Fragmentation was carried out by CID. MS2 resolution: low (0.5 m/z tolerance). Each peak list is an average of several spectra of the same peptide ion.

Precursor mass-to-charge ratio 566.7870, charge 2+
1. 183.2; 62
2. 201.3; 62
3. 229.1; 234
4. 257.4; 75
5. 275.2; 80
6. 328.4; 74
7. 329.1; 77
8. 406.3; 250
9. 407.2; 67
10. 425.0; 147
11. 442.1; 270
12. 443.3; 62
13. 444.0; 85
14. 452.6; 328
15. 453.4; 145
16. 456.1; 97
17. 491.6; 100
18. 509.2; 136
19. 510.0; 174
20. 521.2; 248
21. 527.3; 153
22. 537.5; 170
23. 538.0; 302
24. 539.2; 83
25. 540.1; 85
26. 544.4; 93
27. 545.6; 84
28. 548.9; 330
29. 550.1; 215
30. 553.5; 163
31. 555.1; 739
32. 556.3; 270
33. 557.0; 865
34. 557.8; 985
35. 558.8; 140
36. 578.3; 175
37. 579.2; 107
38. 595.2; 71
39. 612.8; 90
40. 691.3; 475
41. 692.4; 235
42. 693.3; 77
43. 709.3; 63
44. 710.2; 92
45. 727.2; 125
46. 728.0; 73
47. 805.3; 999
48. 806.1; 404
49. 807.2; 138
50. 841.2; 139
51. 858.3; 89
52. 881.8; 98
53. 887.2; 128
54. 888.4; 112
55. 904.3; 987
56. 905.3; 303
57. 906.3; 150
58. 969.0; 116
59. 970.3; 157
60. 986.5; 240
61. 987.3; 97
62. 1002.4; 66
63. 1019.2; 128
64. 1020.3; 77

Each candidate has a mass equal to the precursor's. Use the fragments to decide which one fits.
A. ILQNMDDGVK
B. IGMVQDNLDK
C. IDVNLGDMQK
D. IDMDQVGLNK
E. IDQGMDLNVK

Option C, IDVNLGDMQK.

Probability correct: 0.99
Peak labels:
y2 +QK	275.2
y3 +M	406.3
y4 +D	521.2
y5 +G	578.3
y6 +L	691.3
y7 +N	805.3
y8 +V	904.3
y8^2	452.6
y9 +D	1019.2
b2 +ID	229.1
b4 +VN	442.1
b5 +L	555.1
b7 +GD	727.2
b8 +M	858.3
b9 +Q	986.5
y9-NH3	1002.4
b6-NH3	595.2
b7-H2O	709.3
b7-NH3	710.2
a2	201.3
precursor-H2O^2	557.8
y3 13C	407.2
b4 13C	443.3
y6 13C	692.4
y8 13C	905.3
y9 13C	1020.3